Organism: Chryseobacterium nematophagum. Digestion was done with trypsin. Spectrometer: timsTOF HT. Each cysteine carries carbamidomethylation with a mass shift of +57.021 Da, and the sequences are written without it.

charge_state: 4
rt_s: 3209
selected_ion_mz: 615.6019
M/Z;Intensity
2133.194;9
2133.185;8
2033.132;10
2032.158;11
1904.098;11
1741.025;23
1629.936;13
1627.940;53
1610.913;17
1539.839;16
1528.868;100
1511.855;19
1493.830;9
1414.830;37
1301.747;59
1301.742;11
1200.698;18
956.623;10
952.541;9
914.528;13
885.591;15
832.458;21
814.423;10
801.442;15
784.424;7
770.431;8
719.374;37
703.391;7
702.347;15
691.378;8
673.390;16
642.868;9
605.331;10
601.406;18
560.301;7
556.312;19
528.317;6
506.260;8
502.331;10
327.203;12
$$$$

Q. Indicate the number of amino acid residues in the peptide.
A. 23 residues.

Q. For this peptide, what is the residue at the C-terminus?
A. K, that is, lysine.

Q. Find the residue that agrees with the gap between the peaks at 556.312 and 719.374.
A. For a gap of 163.062, the match is tyrosine (Y), with residue mass 163.063.

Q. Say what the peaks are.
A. y4 502.331; y5 +V 601.406; y8 +GKV 885.591; y9 +A 956.623; y11 +DE 1200.698; y12 +T 1301.742; y13 +I 1414.830; y14 +N 1528.868; y15 +V 1627.940; y16 +L 1741.025; y17 +Y 1904.098; y17^2 952.541; y19 +GA 2032.158; y20 +T 2133.194; b3 +NLV 327.203; b6 +TGA 556.312; b7 +Y 719.374; b8 +L 832.458; y12-NH3^2 642.868; y14-NH3 1511.855; y15-NH3 1610.913; b7-NH3 702.347; a6 528.317; a7 691.378

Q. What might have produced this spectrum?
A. NLVTGAYLVNITDEAGKVVLNKK
Match confidence: 0.99

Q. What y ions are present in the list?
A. y4, y5, y8, y9, y11, y12, y13, y14, y15, y16, y17, y19 and y20.

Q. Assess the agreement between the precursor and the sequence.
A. The m/z calculates to 615.6022, so the error is -0.4 ppm.

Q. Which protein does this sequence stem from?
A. T9SS C-terminal target domain-containing protein (D1632_00030, A0A3M7LGI3), residues 361 to 383.